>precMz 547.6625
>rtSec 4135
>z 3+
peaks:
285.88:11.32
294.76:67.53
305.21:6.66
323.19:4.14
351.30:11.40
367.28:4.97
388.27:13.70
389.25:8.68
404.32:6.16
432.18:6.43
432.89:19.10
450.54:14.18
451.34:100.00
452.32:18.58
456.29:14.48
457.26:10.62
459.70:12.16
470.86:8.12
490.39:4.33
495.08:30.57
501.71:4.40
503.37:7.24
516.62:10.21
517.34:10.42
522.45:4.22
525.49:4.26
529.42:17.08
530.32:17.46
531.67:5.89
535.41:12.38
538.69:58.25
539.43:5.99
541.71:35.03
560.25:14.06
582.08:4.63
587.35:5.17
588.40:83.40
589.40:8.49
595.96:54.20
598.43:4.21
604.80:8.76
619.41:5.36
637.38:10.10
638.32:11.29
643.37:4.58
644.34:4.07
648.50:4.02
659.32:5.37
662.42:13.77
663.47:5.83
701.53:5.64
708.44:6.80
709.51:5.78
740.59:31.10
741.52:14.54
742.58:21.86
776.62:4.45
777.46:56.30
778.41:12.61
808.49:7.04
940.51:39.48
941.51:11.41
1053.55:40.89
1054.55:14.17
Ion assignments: y2++ (294.76) | y3++ (351.30) | b1 (404.32) | y4++ (432.89) | y1 (451.34) | y1 isotope (452.32) | b5++ (470.86) | b2 (517.34) | p-H2O+++ (541.71) | y2 (588.40) | y2 isotope (589.40) | b7++ (595.96) | y7++ (619.41) | b3 (648.50) | y3 (701.53) | b4 (777.46) | b4 isotope (778.41) | b5 (940.51) | b5 isotope (941.51) | b6 (1053.55) | b6 isotope (1054.55)
Likeliest peptide: (+304.21)-VLMEYIHK(+304.21)
Probability: 99%
Other candidates: none found
Chemical formula: C64[13C]14H127N13[15N]4O18S
Precursor error: +2.4 ppm
Explained intensity: 56%
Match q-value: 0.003
Protein's organism: Drosophila melanogaster
Observed mass: 1639.966 Da
Residues whose order the peaks leave open: none

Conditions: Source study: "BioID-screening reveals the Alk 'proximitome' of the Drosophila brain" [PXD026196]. The sample was sourced from Drosophila melanogaster. Experimental condition: material: larval brain; extract: streptavidin pull-down of biotinylated proteins. The protein sample was treated with trypsin for digestion. The spectra come from Orbitrap Fusion Lumos, and fragmentation was by CID. Fragment tolerance: 0.5 m/z.